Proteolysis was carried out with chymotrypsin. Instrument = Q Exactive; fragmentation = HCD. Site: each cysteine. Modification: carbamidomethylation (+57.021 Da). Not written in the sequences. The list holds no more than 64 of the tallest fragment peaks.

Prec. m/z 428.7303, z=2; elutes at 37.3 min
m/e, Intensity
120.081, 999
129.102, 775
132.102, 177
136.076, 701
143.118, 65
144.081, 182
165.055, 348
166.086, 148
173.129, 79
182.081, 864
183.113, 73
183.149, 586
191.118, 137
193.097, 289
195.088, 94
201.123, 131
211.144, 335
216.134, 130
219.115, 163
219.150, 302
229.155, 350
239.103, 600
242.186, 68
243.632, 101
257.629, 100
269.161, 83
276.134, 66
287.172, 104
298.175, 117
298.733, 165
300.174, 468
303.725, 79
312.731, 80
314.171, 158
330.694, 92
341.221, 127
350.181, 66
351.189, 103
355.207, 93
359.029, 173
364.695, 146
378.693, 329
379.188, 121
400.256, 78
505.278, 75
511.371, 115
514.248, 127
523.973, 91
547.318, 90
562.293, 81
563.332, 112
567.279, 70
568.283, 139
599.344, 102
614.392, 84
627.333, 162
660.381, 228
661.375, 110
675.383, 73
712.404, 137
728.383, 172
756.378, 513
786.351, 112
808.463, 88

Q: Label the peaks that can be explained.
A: 182.081 (y1), 239.103 (y2), 216.134 (b2), 287.172 (b3), 400.256 (b4), 675.383 (b7), 269.161 (b3-H2O), 276.134 (internal FAG), 120.081 (imm(F)), 136.076 (imm(Y))

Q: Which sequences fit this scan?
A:
- SKAIFAGY - secure, 99%